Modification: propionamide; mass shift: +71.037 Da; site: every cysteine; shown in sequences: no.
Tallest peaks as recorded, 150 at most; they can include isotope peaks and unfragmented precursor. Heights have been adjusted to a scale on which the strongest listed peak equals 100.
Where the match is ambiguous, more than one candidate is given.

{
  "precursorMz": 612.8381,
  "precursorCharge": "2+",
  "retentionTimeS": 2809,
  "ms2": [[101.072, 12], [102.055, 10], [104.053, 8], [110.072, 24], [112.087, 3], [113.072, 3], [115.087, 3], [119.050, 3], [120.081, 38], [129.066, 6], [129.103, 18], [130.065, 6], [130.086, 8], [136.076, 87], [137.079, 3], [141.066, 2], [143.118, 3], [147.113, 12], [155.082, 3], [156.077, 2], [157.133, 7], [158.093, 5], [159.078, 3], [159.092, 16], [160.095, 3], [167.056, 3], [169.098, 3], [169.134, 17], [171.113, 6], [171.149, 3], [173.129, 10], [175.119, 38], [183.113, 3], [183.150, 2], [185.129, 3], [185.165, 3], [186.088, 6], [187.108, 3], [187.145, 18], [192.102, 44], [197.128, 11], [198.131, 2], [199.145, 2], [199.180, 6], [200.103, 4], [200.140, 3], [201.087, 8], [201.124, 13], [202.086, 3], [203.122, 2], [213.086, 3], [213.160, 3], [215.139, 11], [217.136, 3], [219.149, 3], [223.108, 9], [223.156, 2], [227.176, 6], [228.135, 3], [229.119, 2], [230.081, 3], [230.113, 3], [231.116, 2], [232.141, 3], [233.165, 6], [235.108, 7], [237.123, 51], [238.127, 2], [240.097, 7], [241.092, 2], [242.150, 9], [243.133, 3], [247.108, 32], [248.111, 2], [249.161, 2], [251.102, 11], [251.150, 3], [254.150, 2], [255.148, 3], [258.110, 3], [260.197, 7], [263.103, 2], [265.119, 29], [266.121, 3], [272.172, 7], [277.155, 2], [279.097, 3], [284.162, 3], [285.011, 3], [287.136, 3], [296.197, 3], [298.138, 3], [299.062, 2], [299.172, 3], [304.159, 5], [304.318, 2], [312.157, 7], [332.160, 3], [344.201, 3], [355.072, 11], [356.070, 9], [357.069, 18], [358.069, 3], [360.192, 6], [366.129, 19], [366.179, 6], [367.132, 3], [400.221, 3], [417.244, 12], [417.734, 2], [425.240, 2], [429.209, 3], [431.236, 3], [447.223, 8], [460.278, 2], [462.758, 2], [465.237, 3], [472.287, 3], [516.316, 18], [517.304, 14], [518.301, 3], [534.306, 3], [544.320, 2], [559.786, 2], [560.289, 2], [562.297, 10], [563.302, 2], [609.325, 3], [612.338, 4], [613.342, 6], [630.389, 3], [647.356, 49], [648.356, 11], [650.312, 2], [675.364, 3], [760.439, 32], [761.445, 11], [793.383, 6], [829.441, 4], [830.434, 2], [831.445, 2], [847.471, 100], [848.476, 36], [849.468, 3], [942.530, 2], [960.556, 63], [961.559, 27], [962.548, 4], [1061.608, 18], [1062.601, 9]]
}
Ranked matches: {"YTISLMVLER": 0.65, "YTLSLMVLER": 0.35}
Mass alone cannot separate the I and L versions.
Observed mass: 1223.662 Da
Peak annotations, assuming the first:
102.06: Imm-E
104.05: Imm-M
112.09: Imm-R-NH3
136.08: Imm-Y
137.08: Imm-Y iso1
158.09: y1-NH3
173.13: IS-CO internal
175.12: y1
183.11: IS-H2O internal
185.17: VL-CO internal
187.15: TI-CO internal
197.13: TI-H2O internal
198.13: TI-H2O internal iso1
201.12: IS internal
203.12: MV-CO internal
213.16: VL internal
215.14: TI internal
231.12: MV internal
237.12: a2
238.13: a2 iso1
243.13: LE internal
247.11: b2-H2O
248.11: b2-H2O iso1
265.12: b2
266.12: b2 iso1
287.14: y2-NH3
304.16: y2
344.20: LMV internal
360.19: b3-H2O
400.22: y3-NH3
417.24: y3
431.24: SLMV internal
447.22: b4-H2O
465.24: b4
516.32: y4
647.36: y5
648.36: y5 iso1
760.44: y6
761.45: y6 iso1
847.47: y7
848.48: y7 iso1
960.56: y8
961.56: y8 iso1
1061.61: y9

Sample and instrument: The protease here was trypsin. What were the spectra measured on? Q Exactive.